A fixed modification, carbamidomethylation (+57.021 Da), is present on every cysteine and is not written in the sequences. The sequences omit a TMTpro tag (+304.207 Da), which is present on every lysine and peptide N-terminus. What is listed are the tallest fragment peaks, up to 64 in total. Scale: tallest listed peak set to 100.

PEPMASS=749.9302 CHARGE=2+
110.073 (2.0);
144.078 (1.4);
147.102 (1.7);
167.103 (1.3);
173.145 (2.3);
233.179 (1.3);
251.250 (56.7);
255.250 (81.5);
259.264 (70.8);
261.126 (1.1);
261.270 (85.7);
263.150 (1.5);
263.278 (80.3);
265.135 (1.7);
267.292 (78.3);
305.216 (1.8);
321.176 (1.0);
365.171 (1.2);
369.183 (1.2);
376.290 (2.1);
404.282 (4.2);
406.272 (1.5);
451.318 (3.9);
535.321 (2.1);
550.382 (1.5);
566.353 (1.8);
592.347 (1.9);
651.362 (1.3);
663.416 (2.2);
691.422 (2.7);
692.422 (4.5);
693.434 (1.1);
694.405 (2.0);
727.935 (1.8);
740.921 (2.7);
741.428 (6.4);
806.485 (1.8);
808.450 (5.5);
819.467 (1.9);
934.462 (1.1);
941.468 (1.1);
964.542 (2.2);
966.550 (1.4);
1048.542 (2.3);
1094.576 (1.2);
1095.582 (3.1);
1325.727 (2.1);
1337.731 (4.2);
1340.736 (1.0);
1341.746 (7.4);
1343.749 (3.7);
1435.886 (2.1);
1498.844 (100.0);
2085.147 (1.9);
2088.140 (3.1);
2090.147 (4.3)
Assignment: VMGVNQDK
P(correct): 85%
Precursor error: -0.8 ppm
Matched intensity: 7%
Measured neutral mass: 1497.846 Da
Termini: one end was not made by the enzyme
Order not shown by the fragments: none
Fragment annotation:
741.428,precursor-NH3(2+)
808.450,y4
404.282,b1
451.318,y1
1095.582,y7
691.422,b4
740.921,precursor-H2O(2+)
1048.542,b7
663.416,a4
964.542,y6
535.321,b2
376.290,a1
694.405,y3
592.347,b3
566.353,y2
305.216,tag ion

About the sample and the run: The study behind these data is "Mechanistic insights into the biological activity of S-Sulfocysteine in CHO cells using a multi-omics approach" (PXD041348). Sample organism: Cricetulus griseus. Sample conditions: run type: fraction series; strain: CHO-K1 GS; material: cells; extract: tryptic peptides, high pH reversed-phase fraction; fraction: fraction 3. Proteins were subjected to digestion with trypsin. The experiment used timsTOF Pro as its mass spectrometer.